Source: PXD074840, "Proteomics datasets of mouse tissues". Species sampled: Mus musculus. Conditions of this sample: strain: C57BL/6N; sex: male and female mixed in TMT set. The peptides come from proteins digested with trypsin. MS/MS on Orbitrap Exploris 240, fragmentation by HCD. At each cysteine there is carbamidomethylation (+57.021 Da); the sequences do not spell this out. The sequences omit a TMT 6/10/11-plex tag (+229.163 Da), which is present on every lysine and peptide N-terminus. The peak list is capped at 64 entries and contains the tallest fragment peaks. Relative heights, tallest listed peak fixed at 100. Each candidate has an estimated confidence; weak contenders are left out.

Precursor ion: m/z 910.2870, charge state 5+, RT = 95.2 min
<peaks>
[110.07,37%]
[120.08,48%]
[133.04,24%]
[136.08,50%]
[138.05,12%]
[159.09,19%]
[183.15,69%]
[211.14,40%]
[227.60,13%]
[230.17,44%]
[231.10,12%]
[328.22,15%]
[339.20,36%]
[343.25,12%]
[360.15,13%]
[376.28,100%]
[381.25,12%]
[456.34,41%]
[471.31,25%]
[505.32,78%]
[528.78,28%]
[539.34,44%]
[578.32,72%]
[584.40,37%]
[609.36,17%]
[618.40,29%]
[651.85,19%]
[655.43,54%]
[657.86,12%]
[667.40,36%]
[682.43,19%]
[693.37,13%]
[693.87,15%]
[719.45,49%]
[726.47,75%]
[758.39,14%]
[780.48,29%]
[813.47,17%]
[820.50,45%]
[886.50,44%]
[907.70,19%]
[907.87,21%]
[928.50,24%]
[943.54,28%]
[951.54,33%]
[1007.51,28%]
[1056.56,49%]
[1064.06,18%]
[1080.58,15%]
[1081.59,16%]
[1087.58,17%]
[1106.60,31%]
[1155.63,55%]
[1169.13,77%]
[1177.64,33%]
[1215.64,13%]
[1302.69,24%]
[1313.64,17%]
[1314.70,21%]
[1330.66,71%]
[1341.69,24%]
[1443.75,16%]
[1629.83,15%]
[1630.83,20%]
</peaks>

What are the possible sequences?
LQIAACSNQDPLQGTTGLIPLLGIDVWEHAYYLQYK
Assignment confidence: 0.99

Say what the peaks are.
y1 376.28; y2 539.34; y3 667.40; y4 780.48; y5 943.54; y6 1106.60; y7 1177.64; y8 1314.70; y8 2+ 657.86; y9 1443.75; y10 1629.83; y14 2+ 1007.51; y15 2+ 1064.06; y17 2+ 1169.13; b1 343.25; b2 471.31; b3 584.40; b4 655.43; b5 726.47; b6 886.50; b8 1087.58; b9 1215.64; b10 1330.66; b10-NH3 1313.64; int(PL-CO) 183.15; int(PL) 211.14; int(PLQ) 339.20; int(GLIP) 381.25; int(PLLGID) 609.36; Imm-H 110.07; Imm-C(cam) 133.04; Imm-Y 136.08; Imm-W 159.09; tag ion 230.17; y10 13C 1630.83

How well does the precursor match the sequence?
Calculation gives m/z 910.2868, hence an error of +0.2 ppm.

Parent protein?
Superoxide dismutase [Mn], mitochondrial (Sod2, P09671), residues 159 to 194.

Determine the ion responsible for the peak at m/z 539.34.
You are looking at y2 at m/z 539.34, which corresponds to the last 2 residues (YK), charge 1+.